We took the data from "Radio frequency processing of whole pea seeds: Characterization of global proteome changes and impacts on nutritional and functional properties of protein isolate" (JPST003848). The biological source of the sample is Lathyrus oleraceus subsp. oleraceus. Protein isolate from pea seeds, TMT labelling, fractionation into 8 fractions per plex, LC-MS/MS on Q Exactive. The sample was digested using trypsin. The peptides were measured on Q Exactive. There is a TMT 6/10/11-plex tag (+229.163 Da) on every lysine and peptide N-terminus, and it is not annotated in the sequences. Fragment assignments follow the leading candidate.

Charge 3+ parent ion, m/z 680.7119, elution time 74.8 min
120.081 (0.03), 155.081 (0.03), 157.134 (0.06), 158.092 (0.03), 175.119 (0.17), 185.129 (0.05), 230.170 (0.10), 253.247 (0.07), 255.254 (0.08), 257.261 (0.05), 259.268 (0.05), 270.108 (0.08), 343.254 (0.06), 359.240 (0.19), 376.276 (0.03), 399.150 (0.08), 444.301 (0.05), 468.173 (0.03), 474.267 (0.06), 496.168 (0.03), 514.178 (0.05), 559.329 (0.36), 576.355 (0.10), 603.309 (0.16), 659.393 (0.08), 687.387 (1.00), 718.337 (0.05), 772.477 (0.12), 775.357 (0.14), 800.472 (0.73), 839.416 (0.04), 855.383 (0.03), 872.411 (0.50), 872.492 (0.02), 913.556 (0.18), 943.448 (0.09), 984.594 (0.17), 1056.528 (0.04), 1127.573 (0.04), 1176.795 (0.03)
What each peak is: 175.119 (y(1)); 359.240 (y(3)); 474.267 (y(4)); 603.309 (y(5)); 718.337 (y(6)); 775.357 (y(7)); 872.411 (y(8)); 943.448 (y(9)); 1056.528 (y(10)); 1127.573 (y(11)); 343.254 (b(1)); 444.301 (b(2)); 559.329 (b(3)); 687.387 (b(4)); 800.472 (b(5)); 913.556 (b(6)); 984.594 (b(7)); 158.092 (y(1)-NH3); 855.383 (y(8)-NH3); 659.393 (a(4)); 772.477 (a(5)); 155.081 (int(PG)); 157.134 (int(LA-CO)); 185.129 (int(LA)); 270.108 (int(PGD)); 399.150 (int(PGDE)); 514.178 (int(PGDED)); 230.170 (whole tag)
Peptide call: LTDQILAIAPGDEDALR [confident, 99%]
PTMs: only the fixed ones | Molecular formula: C86[13C]4H151N22[15N]O30 | Precursor error: +1.8 ppm | Matched intensity: 89% | Protein match: Signal recognition particle subunit SRP72 (KIW84_072006, A0A9D4VM97) | Position in protein: 40-56 | Neutral mass: 2039.114 Da | Stretches of unproven order: A15-L16